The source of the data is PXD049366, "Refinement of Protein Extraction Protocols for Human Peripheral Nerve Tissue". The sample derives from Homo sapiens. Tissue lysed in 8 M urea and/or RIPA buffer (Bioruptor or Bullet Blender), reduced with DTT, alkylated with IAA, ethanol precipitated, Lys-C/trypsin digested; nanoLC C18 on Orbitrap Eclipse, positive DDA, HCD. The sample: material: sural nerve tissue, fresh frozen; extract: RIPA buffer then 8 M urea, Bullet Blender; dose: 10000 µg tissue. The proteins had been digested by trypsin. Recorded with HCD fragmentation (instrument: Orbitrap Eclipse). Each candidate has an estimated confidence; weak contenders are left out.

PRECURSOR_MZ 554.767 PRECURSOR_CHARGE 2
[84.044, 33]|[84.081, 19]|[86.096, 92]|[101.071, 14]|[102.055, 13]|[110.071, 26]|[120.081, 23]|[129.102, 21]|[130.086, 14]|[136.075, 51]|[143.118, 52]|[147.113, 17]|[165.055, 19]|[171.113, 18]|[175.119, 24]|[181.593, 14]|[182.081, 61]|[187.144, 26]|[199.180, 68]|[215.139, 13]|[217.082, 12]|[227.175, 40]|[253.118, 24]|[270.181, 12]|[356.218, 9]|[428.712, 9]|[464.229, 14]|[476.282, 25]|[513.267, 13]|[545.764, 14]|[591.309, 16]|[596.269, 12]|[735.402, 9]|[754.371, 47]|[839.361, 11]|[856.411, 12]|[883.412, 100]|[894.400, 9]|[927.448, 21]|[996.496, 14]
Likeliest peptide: GIVDQSQQAY (prob. 0.99)
Intensity explained: 42% | Source protein: 14-3-3 protein zeta/delta (YWHAZ, P63104) | Species: Homo sapiens | Cleavage: one end was not made by the enzyme | Residues whose order the peaks leave open: G1-I2, D4-Q5, S6-Q8
Marked peaks: [(84.044, "imm Q-NH3"), (86.096, "imm L/I"), (101.071, "imm Q"), (136.075, "imm Y"), (143.118, "a2"), (171.113, "b2"), (182.081, "y1"), (253.118, "y2"), (270.181, "b3"), (513.267, "b5"), (545.764, "p-H2O 2+"), (596.269, "y5"), (839.361, "y7"), (856.411, "b8"), (927.448, "b9")]